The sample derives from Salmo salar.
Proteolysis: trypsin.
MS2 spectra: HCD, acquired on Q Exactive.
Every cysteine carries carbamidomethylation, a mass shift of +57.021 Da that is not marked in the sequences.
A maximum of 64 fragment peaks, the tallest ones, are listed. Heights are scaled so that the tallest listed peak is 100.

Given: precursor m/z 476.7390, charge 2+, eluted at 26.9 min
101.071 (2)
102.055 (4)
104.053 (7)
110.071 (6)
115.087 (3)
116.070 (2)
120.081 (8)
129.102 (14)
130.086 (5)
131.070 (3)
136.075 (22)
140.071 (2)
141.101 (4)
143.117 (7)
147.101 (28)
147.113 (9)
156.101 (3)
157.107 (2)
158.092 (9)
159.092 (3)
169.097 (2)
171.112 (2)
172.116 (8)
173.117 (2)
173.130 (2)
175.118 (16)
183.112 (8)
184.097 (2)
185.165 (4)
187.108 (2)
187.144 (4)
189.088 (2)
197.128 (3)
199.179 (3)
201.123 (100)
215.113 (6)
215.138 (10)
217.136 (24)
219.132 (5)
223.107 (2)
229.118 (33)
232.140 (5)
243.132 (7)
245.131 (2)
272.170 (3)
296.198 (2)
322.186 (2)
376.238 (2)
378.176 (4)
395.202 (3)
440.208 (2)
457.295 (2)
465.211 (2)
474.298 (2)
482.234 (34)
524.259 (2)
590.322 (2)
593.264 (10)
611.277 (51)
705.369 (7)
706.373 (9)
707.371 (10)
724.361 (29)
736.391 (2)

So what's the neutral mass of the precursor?
The m/z less the proton mass (1.00728), all multiplied by 2, is 951.463 Da.

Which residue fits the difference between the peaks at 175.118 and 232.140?
It works out to 57.022, which fits glycine (G) (residue mass 57.021).

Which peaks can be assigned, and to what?
102.055 = imm E | 136.075 = imm Y | 157.107 = y1-18 | 158.092 = y1-17 | 175.118 = y1 | 201.123 = a2 | 215.113 = y2-17 | 215.138 = internal IE-28 | 229.118 = b2 | 232.140 = y2 | 243.132 = internal IE | 378.176 = y3-17 | 395.202 = y3 | 465.211 = y4-17 | 482.234 = y4 | 593.264 = y5-18 | 611.277 = y5 | 724.361 = y6

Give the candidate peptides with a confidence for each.
DLIESYGR
Probability correct: 0.99

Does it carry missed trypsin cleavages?
There are none.